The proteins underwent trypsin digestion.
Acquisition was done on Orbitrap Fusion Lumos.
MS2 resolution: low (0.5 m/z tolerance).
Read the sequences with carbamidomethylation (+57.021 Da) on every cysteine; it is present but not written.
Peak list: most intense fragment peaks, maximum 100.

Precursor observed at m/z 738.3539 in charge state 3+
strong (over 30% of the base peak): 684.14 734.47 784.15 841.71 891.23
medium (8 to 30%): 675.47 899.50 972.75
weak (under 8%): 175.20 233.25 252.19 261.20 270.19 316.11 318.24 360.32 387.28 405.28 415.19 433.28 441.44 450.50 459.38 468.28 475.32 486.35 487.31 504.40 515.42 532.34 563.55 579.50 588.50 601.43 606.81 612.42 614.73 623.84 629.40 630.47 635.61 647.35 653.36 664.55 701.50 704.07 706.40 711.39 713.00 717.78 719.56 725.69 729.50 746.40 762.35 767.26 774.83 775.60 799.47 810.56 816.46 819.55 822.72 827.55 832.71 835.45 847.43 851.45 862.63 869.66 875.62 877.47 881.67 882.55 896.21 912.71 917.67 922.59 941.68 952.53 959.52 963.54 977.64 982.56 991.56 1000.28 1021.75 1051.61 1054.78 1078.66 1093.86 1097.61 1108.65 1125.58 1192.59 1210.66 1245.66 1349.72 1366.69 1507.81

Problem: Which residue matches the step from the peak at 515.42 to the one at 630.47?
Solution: They sit 115.05 apart, and that matches aspartate (D) (residue mass 115.03).

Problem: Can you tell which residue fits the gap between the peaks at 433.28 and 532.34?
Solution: Here the gap is 99.06, a match for valine (V) with its residue mass of 99.07.

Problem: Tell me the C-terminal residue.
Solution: R = arginine.

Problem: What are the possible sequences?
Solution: DGPYVDVTPGSPEPGDDALRR, near certain

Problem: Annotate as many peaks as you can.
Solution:
270.19,b3
415.19,b4-H2O
433.28,b4
515.42,y4
532.34,b5
563.55,y10(2+)
606.81,y11(2+)
630.47,y5
635.61,y12(2+)
647.35,b6
684.14,y13(2+)
706.40,b14(2+)
734.47,y14(2+)
746.40,b7
784.15,y15(2+)
841.71,y16(2+)
891.23,y17(2+)
899.50,y8
972.75,y18(2+)
1108.65,y10-NH3
1125.58,y10
1349.72,y13-NH3
1366.69,y13

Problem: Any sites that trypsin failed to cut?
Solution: Uncut after R20; total 1.